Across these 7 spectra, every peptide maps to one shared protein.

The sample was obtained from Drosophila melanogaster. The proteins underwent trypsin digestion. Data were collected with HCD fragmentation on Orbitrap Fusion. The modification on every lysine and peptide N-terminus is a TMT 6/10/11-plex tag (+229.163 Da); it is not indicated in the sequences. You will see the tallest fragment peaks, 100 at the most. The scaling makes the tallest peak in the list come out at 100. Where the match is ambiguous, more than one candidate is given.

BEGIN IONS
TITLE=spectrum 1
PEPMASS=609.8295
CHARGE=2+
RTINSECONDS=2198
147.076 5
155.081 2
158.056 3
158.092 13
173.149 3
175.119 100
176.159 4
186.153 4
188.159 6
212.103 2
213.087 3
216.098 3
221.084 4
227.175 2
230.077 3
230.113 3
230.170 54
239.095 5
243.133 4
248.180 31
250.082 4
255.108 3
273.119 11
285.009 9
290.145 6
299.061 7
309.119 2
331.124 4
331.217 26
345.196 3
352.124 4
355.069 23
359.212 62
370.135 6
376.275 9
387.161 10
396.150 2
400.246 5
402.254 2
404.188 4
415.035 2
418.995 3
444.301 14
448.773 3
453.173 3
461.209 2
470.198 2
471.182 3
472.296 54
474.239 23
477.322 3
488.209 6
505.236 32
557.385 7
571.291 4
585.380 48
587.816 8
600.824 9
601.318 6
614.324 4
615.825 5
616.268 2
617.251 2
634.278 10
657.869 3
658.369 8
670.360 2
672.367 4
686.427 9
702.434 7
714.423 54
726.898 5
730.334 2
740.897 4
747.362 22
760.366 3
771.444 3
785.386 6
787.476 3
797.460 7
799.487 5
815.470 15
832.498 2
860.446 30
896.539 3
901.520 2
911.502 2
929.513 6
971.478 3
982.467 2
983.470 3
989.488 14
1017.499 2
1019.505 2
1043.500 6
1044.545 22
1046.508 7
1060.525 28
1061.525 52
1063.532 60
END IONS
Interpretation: EILETNDR
Confidence: high, 99%
Labelled peaks: y1 +R 175.119, y2 +D 290.145, y3 +N 404.188, y4 +T 505.236, y5 +E 634.278, y6 +L 747.362, y7 +I 860.446, b1 +E 359.212, b2 +I 472.296, b3 +L 585.380, b4 +E 714.423, b5 +T 815.470, b6 +N 929.513, b7 +D 1044.545, y1-NH3 158.092, y2-NH3 273.119, y3-NH3 387.161, y4-NH3 488.209, y5-H2O 616.268, y5-NH3 617.251, y6-NH3 730.334, b5-H2O 797.460, b6-H2O 911.502, a1 331.217, a2 444.301, a3 557.385, a4 686.427, a5 787.476, a6 901.520, p-H2O^2 600.824, p-NH3^2 601.318, internal-TN 216.098, internal-IL 227.175, internal-ND 230.077, internal-LE 243.133, internal-TND 331.124, intact tag 230.170

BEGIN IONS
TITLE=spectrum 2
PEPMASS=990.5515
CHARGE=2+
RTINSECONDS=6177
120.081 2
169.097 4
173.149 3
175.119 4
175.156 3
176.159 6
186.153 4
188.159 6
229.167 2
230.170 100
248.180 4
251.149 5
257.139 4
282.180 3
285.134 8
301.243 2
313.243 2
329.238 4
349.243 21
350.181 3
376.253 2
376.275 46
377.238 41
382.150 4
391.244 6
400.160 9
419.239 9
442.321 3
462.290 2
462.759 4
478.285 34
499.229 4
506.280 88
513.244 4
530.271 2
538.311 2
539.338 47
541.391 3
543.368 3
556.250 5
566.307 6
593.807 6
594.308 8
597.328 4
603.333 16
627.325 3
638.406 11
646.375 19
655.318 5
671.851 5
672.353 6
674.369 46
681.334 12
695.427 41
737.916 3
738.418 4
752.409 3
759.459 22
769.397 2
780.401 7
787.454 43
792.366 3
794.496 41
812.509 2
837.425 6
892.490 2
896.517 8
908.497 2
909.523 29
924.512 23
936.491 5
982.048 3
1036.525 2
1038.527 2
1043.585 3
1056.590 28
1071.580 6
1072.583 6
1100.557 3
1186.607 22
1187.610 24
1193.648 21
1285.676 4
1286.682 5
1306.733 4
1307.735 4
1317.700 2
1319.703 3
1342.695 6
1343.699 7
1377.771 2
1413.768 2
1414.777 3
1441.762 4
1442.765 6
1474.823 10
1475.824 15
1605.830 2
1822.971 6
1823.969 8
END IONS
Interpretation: FEPALHFDVGVYK
Confidence: high, 99%
Labelled peaks: y1 +K 376.275, y2 +Y 539.338, y3 +V 638.406, y4 +G 695.427, y5 +V 794.496, y6 +D 909.523, y7 +F 1056.590, y8 +H 1193.648, y8^2 597.328, y9 +L 1306.733, y10 +A 1377.771, y11 +P 1474.823, y11^2 737.916, b1 +F 377.238, b2 +E 506.280, b3 +P 603.333, b4 +A 674.369, b5 +L 787.454, b6 +H 924.512, b6^2 462.759, b7 +F 1071.580, b8 +D 1186.607, b8^2 593.807, b9 +V 1285.676, b10 +G 1342.695, b10^2 671.851, b11 +V 1441.762, y6-NH3 892.490, a1 349.243, a2 478.285, a4 646.375, a5 759.459, a6 896.517, a7 1043.585, a11 1413.768, internal-PA 169.097, internal-LH 251.149, internal-HF-CO 257.139, internal-PAL 282.180, internal-HF 285.134, internal-HFD 400.160, internal-PALH 419.239, internal-HFDV 499.229, internal-LHFD 513.244, internal-PALHF 566.307, internal-PALHFD 681.334, immonium F 120.081, intact tag 230.170, b8^2 13C 594.308, b10^2 13C 672.353, y11^2 13C 738.418, b7 13C 1072.583, b8 13C 1187.610, b9 13C 1286.682, y9 13C 1307.735, b10 13C 1343.699, a11 13C 1414.777, b11 13C 1442.765, y11 13C 1475.824

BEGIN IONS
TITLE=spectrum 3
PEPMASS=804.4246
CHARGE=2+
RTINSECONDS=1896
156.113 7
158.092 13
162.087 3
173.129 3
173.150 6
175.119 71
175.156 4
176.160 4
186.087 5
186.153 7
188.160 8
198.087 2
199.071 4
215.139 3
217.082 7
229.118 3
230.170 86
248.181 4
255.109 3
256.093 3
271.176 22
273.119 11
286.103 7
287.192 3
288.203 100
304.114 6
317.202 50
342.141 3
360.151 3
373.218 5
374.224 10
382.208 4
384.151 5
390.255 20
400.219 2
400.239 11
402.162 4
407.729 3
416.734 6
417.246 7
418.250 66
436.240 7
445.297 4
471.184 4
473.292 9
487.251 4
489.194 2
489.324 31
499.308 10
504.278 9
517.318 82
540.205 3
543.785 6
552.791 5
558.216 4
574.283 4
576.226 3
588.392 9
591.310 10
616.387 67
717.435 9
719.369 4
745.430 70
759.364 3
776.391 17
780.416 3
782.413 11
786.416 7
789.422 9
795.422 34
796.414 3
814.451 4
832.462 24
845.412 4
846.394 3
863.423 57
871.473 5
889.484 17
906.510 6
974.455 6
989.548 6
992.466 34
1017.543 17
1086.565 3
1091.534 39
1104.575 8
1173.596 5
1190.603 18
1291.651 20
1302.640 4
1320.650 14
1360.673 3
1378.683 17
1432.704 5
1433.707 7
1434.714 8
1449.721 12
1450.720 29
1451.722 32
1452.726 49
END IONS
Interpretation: STVVESGQSSEIR
Confidence: high, 99%
Labelled peaks: y1 +R 175.119, y2 +I 288.203, y3 +E 417.246, y4 +S 504.278, y5 +S 591.310, y6 +Q 719.369, y7 +G 776.391, y8 +S 863.423, y9 +E 992.466, y10 +V 1091.534, y11 +V 1190.603, y12 +T 1291.651, b1 +S 317.202, b2 +T 418.250, b3 +V 517.318, b4 +V 616.387, b5 +E 745.430, b6 +S 832.462, b7 +G 889.484, b8 +Q 1017.543, b9 +S 1104.575, b11 +SE 1320.650, y1-NH3 158.092, y2-NH3 271.176, y3-NH3 400.219, y4-NH3 487.251, y5-NH3 574.283, y7-NH3 759.364, y8-H2O 845.412, y8-NH3 846.394, y9-H2O 974.455, b2-H2O 400.239, b3-H2O 499.308, b6-H2O 814.451, b7-H2O 871.473, b9-H2O 1086.565, b10-H2O 1173.596, b11-H2O 1302.640, a2 390.255, a3 489.324, a4 588.392, a5 717.435, a8 989.548, p-H2O^2 795.422, internal-GQ 186.087, internal-ES-H2O 199.071, internal-ES 217.082, internal-VE 229.118, internal-SGQ-H2O 255.109, internal-SGQ 273.119, internal-SSE-H2O 286.103, internal-SSE 304.114, internal-SGQS 360.151, internal-ESGQ 402.162, intact tag 230.170

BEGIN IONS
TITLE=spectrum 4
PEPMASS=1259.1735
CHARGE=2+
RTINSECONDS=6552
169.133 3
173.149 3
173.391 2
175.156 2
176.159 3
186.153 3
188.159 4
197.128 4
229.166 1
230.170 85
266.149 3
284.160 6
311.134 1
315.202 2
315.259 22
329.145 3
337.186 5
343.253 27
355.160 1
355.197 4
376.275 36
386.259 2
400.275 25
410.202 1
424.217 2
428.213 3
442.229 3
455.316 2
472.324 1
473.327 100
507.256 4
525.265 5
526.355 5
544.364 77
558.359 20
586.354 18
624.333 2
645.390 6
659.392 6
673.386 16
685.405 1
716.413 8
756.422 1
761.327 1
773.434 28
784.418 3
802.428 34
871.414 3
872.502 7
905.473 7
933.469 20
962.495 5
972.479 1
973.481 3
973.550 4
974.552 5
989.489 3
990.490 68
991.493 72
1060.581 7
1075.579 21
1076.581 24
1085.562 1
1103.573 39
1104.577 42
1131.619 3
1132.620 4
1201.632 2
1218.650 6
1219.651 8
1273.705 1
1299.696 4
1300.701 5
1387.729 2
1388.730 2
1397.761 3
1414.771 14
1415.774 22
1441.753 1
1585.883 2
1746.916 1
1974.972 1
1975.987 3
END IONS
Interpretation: IGWSEMGIPVSASTVGGDAPK
Confidence: high, 99%
Labelled peaks: y1 +K 376.275, y2 +P 473.327, y3 +A 544.364, y4 +D 659.392, y5 +G 716.413, y6 +G 773.434, y7 +V 872.502, y8 +T 973.550, y9 +S 1060.581, y10 +A 1131.619, y11 +S 1218.650, y13 +PV 1414.771, b1 +I 343.253, b2 +G 400.275, b3 +W 586.354, b4 +S 673.386, b5 +E 802.428, b6 +M 933.469, b7 +G 990.490, b8 +I 1103.573, b10 +PV 1299.696, y2-H2O 455.316, y3-H2O 526.355, y11-NH3 1201.632, y12-NH3 1300.701, b5-H2O 784.418, b7-H2O 972.479, b8-H2O 1085.562, a1 315.259, a3 558.359, a4 645.390, a6 905.473, a7 962.495, a8 1075.579, internal-PV-CO 169.133, internal-PV 197.128, internal-PVS-H2O 266.149, internal-PVS 284.160, internal-VGGD 329.145, internal-PVSA 355.197, internal-PVSAS 442.229, intact tag 230.170, y8 13C 974.552, b7 13C 991.493, a8 13C 1076.581, b8 13C 1104.577, y10 13C 1132.620, y11 13C 1219.651, y13 13C 1415.774

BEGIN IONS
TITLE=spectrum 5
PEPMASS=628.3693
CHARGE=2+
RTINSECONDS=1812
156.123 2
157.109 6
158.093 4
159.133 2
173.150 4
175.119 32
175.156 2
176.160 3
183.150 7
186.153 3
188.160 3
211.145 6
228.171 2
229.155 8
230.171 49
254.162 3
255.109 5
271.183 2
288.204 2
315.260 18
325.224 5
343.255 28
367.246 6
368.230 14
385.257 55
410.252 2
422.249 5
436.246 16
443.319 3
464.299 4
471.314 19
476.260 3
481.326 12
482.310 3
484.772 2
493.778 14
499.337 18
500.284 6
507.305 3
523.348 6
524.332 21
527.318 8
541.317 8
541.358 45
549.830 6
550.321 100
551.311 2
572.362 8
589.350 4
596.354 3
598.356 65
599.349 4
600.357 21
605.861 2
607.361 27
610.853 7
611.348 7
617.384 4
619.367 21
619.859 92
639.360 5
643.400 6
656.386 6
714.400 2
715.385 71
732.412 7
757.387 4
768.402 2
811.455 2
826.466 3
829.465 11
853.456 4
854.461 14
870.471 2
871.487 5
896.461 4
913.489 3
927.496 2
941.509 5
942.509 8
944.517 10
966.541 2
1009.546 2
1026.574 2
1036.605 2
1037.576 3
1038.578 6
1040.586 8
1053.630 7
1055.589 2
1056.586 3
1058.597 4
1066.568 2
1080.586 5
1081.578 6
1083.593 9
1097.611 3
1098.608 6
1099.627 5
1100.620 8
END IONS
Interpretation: LQEDRPLR
Confidence: high, 99%
Labelled peaks: y1 +R 175.119, y2 +L 288.204, y3 +P 385.257, y4 +R 541.358, y4^2 271.183, y5 +D 656.386, y7 +QE 913.489, b1 +L 343.255, b2 +Q 471.314, b3 +E 600.357, b4 +D 715.385, b5 +R 871.487, b5^2 436.246, b6^2 +P 484.772, b7^2 +L 541.317, y1-H2O 157.109, y1-NH3 158.093, y3-H2O 367.246, y3-NH3 368.230, y4-H2O 523.348, y4-NH3 524.332, y5-NH3 639.360, y6-NH3 768.402, y7-NH3 896.461, b5-NH3 854.461, b6-NH3^2 476.260, a1 315.260, a2 443.319, a3 572.362, p-H2O^2 619.367, p-NH3^2 619.859, internal-PL-CO 183.150, internal-PL 211.145, internal-RP 254.162, intact tag 230.171

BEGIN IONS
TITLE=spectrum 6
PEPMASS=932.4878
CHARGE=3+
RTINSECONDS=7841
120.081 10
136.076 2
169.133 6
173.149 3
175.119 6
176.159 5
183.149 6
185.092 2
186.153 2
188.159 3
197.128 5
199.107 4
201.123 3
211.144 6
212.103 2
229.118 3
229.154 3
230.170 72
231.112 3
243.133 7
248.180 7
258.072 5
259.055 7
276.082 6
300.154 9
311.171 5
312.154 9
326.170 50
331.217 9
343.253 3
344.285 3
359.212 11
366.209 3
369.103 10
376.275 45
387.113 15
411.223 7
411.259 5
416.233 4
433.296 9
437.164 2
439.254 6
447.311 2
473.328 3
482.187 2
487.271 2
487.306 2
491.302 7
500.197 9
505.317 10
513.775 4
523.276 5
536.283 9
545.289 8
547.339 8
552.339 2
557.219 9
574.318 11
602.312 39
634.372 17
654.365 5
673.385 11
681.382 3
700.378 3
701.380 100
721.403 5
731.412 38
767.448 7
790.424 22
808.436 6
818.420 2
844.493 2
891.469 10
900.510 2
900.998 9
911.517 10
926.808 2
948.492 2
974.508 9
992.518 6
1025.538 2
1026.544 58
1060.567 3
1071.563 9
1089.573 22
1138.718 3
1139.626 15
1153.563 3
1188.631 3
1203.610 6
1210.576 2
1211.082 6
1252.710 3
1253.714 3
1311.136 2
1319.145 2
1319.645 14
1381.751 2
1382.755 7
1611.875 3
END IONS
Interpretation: EGWVPIDILEFNPTM(+15.99)SSSNGK
Confidence: fairly high, 90%
Labelled peaks: y1 +K 376.275, y2 +G 433.296, y3 +N 547.339, y4 +S 634.372, y5 +S 721.403, y6 +S 808.436, y9 +PTM(+15.99) 1153.563, b1 +E 359.212, b2 +G 416.233, b3 +W 602.312, b4 +V 701.380, b6 +PI 911.517, b7 +D 1026.544, b8 +I 1139.626, b9 +L 1252.710, b10 +E 1381.751, y6-H2O 790.424, y7-CH4SO 891.469, y8-CH4SO 992.518, y9-CH4SO 1089.573, y10-CH4SO 1203.610, a1 331.217, a3 574.318, a4 673.385, p-NH3^3 926.808, internal-VP-CO 169.133, internal-PI-CO 183.149, internal-VP 197.128, internal-PT 199.107, internal-ID-CO 201.123, internal-PI 211.144, internal-NP 212.103, internal-ID 229.118, internal-LE 243.133, internal-PID 326.170, internal-PIDI 439.254, internal-PIDIL 552.339, internal-PIDILE 681.382, immonium F 120.081, intact tag 230.170, b9 13C 1253.714

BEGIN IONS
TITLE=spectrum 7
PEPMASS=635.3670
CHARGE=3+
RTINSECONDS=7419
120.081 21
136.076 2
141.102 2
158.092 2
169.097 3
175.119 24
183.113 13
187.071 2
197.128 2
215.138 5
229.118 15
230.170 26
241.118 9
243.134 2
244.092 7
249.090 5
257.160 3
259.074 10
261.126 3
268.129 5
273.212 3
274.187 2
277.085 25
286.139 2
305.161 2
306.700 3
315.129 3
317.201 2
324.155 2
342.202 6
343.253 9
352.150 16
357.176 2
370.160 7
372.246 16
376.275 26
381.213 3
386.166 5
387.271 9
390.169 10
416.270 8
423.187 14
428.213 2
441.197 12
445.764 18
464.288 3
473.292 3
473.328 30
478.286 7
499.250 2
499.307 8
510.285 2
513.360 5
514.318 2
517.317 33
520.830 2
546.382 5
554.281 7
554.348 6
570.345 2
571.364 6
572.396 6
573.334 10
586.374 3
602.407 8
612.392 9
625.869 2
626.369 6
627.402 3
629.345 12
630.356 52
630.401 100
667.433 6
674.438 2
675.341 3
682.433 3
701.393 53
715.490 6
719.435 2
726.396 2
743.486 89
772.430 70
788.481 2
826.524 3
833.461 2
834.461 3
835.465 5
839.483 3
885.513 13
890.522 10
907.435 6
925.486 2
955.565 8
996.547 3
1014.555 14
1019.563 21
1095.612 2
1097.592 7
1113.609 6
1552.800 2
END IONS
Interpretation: SVTLIM(+15.99)ELAAGGELVR
Confidence: fairly high, 90%
Labelled peaks: y1 +R 175.119, y2 +V 274.187, y3 +L 387.271, y5 +GE 573.334, y6 +G 630.356, y7 +A 701.393, y8 +A 772.430, y9 +L 885.513, y10 +E 1014.555, b1 +S 317.201, b2 +V 416.270, b3 +T 517.317, b4 +L 630.401, b5 +I 743.486, b6 +M(+15.99) 890.522, b7 +E 1019.563, y1-NH3 158.092, y2-NH3 257.160, y10-H2O 996.547, y11-CH4SO 1097.592, b3-H2O 499.307, b4-H2O 612.392, b6-CH4SO 826.524, b7-CH4SO 955.565, a4 602.407, a5 715.490, internal-GE 187.071, internal-TL-H2O 197.128, internal-TL 215.138, internal-EL 243.134, internal-GGE 244.092, internal-M(+15.99)E-CO 249.090, internal-M(+15.99)E-H2O 259.074, internal-IM(+15.99) 261.126, internal-M(+15.99)E 277.085, internal-AGGE 315.129, internal-ELV 342.202, internal-GGEL 357.176, internal-IM(+15.99)E 390.169, intact tag 230.170

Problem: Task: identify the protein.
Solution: Protein Obscurin (Obsc, A8DYP0).